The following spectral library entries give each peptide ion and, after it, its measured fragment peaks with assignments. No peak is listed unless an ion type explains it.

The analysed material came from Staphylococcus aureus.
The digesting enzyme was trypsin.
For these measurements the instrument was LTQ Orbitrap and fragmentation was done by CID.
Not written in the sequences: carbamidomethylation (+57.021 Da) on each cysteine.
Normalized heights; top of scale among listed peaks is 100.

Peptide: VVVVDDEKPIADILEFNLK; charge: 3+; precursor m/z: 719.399
298.21	14 b3
374.24	9 y3
397.28	13 b4
521.31	34 y4
627.34	7 b6
640.84	31 b12 2+
650.35	77 y5
697.38	40 b13 2+
753.92	12 b14 2+
756.38	10 b7
763.44	100 y6
818.44	7 b15 2+
822.95	7 y14 2+
876.52	12 y7
880.46	24 y15 2+
884.47	10 b8
885.48	10 b8 13C
929.99	27 y16 2+
971.02	8 y17-NH3 2+
979.53	37 y17 2+
991.55	18 y8
1062.58	7 y9
1280.67	12 b12
1281.68	19 b12 13C
Chance of being right: 0.99

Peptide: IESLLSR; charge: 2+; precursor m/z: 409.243
215.14	21 a2
243.13	38 b2
262.15	5 y2
330.17	4 b3
375.24	9 y3
400.24	52 precursor-H2O 2+
425.24	3 b4-H2O
443.25	2 b4
488.32	5 y4
556.33	2 b5
557.34	4 y5-H2O
575.35	100 y5
686.38	2 y6-H2O
704.39	7 y6
Chance of being right: 0.99

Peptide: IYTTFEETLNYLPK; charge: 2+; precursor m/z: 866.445
357.25	28 y3
634.36	67 y5
747.44	21 y6
857.43	100 precursor-H2O 2+
1080.53	24 b9-H2O
1098.54	31 b9
1106.57	73 y9
1354.69	25 y11
1375.65	54 b11
1455.73	37 y12
1470.72	39 b12-H2O
1471.71	45 b12-NH3
1488.73	96 b12
Chance of being right: 0.99